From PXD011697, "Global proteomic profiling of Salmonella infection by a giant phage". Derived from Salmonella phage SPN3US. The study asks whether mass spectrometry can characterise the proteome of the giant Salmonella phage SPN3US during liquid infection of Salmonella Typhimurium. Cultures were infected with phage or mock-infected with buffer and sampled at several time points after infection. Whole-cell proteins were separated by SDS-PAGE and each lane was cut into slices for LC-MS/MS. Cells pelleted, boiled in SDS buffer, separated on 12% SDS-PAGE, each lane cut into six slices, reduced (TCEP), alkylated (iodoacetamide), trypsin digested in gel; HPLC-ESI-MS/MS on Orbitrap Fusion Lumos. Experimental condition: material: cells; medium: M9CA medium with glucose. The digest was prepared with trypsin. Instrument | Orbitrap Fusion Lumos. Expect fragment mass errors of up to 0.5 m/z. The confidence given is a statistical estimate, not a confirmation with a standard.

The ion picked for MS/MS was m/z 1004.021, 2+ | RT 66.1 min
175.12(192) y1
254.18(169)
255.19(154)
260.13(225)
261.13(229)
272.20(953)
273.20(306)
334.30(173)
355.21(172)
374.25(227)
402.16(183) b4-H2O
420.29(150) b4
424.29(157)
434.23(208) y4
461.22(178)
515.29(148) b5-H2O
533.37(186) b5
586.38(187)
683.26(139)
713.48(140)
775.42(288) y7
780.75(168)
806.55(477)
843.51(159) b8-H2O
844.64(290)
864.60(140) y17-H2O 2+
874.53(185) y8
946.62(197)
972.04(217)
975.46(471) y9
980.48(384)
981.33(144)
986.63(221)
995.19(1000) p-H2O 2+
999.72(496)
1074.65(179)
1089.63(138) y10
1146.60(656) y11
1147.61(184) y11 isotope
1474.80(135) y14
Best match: FNSAITNLGNTVNNLTSAR
P(correct): 0.99
Modifications: none; Monoisotopic mass: 2006.0181 Da; Matched intensity: 42%; Bonds covered: 9 of 18; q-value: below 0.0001; Neutral mass: 2006.027 Da